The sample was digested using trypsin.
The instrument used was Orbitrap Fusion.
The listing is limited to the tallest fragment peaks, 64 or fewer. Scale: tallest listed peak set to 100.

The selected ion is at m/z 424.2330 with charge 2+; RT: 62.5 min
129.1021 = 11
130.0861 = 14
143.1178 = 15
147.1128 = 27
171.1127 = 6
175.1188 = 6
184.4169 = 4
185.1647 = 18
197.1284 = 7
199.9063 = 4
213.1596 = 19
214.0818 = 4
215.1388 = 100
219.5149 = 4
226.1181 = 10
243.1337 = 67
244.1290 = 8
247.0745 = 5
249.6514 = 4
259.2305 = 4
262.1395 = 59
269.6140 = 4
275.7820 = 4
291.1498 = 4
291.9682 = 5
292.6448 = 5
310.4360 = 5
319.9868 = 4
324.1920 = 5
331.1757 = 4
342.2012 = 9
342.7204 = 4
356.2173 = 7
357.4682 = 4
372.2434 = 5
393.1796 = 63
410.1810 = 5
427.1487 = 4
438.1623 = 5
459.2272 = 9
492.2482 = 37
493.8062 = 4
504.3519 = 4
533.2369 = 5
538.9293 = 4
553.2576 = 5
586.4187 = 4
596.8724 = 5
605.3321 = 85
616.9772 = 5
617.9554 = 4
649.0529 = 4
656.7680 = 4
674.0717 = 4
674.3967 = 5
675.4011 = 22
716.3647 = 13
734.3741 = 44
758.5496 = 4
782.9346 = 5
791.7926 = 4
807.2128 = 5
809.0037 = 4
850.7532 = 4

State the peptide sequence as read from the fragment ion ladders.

Precursor at m/z 424.2330 and 2+, hence neutral mass 846.451 Da.

Start at 19.018 (water plus a proton) and follow the y series from the C-terminus:
y1 147.1128: +128.0950 = K
y2 262.1395: +115.0267 = D
y3 393.1796: +131.0401 = M
y4 492.2482: +99.0686 = V
y5 605.3321: +113.0839 = L/I
y6 734.3741: +129.0420 = E
From: last y ion; to: whole peptide (MH+); difference: 113.08 = L/I

The b ions, taken from the N-terminus, build up from a proton (1.007):
b2 243.1337: +242.1264 = a gap that could be E + L/I, or K + N
b3 356.2173: +113.0836 = L/I

LELVMDK matches; calculated mass 846.452 Da. The mass differences alone cannot distinguish L from I.

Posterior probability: 0.99
Peak identities: 129.10 -> y1-H2O+, 130.09 -> y1-NH3+, 147.11 -> y1+, 185.16 -> internal LV-CO, 213.16 -> internal LV, 215.14 -> a2+, 243.13 -> b2+, 244.13 -> y2-H2O+, 247.07 -> internal MD, 262.14 -> y2+, 324.19 -> internal ELV-H2O, 342.20 -> internal ELV, 356.22 -> b3+, 393.18 -> y3+, 459.23 -> internal LVMD, 492.25 -> y4+, 605.33 -> y5+, 716.36 -> y6-H2O+, 734.37 -> y6+